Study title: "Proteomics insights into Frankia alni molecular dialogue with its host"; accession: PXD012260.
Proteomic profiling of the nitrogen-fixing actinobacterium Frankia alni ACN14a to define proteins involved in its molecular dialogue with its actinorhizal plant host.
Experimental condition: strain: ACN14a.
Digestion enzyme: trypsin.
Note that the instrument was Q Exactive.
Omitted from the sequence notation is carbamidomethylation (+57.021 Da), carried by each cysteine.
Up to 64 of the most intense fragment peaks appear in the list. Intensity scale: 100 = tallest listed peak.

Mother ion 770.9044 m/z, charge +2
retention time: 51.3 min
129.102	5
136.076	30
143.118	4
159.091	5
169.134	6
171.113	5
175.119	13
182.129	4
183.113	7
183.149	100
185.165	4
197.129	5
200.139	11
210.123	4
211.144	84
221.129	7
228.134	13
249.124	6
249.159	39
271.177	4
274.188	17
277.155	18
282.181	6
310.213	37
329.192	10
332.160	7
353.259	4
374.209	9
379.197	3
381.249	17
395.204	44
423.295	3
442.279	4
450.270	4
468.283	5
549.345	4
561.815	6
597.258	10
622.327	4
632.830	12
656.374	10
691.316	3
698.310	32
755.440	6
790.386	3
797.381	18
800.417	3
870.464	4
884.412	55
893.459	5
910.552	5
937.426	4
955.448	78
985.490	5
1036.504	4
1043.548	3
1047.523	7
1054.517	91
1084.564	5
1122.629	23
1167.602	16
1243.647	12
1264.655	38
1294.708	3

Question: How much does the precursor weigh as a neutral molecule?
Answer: M = (m/z − 1.00728) × 2 = 1539.794 Da.

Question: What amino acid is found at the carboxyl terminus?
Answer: R, that is, arginine.

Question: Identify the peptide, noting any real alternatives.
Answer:
- LYPIVASVTSDGYR, probability 0.99

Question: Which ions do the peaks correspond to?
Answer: y1 (175.119) | y3 (395.204) | y5 (597.258) | y6 (698.310) | y7 (797.381) | y8 (884.412) | y9 (955.448) | y10 (1054.517) | y11 (1167.602) | y12 (1264.655) | y12 2+ (632.830) | b2 (277.155) | b3 (374.209) | y10-H2O (1036.504) | a2 (249.159) | internal-VA-CO (143.118) | internal-VA (171.113) | internal-PI-CO (183.149) | internal-PI (211.144) | internal-PIV (310.213) | internal-PIVA (381.249) | internal-PIVAS (468.283) | immonium Y (136.076)
Probable co-eluting peptide: QVVSIWAGTTGKVDDVPVADVR, 3+, precursor 771.41. Ions: b2 (228.134) | y2 (274.188) | y6 (656.374) | y7 (755.440) | y8 (870.464) | y9 (985.490) | b10 (1043.548) | y10 (1084.564)